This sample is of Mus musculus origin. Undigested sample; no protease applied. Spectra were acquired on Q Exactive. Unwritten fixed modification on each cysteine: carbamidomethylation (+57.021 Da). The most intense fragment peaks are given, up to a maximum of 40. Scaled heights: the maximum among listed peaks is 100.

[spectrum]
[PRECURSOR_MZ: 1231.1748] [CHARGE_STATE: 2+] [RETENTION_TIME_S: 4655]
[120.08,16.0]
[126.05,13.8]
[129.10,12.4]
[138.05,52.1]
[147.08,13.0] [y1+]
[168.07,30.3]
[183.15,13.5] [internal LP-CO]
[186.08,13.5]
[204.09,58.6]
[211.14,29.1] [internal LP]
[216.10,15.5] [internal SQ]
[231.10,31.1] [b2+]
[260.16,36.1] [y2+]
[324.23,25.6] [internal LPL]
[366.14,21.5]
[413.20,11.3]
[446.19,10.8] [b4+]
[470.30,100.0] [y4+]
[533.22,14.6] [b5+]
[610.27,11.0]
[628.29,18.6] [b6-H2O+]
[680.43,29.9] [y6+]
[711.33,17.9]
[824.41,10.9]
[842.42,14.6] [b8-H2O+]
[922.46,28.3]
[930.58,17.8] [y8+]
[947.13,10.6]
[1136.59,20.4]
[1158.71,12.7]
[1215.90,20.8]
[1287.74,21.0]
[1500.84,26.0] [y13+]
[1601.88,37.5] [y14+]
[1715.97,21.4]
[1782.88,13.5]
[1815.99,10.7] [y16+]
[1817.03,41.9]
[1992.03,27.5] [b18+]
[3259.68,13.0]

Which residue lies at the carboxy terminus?
Glutamine (Q)

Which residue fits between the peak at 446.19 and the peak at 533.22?
Observed 87.03, residue mass 87.03, matched to serine (S).

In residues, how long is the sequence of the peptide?
Residues: 22.

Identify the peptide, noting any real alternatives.
TESQSLTLTDVENLHLPLPLLQ
P(correct): 90%

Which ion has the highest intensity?
m/z 470.30 is identified as y4+, representing the last 4 residues (PLLQ), charge 1+.

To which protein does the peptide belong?
Beta-casein (CSN2, P02666, Bos taurus), residues 135 to 156.

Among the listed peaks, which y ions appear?
y1, y2, y4, y6, y8, y13, y14 and y16.

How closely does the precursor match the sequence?
Error in ppm: +9.7 (calculated m/z 1231.1629).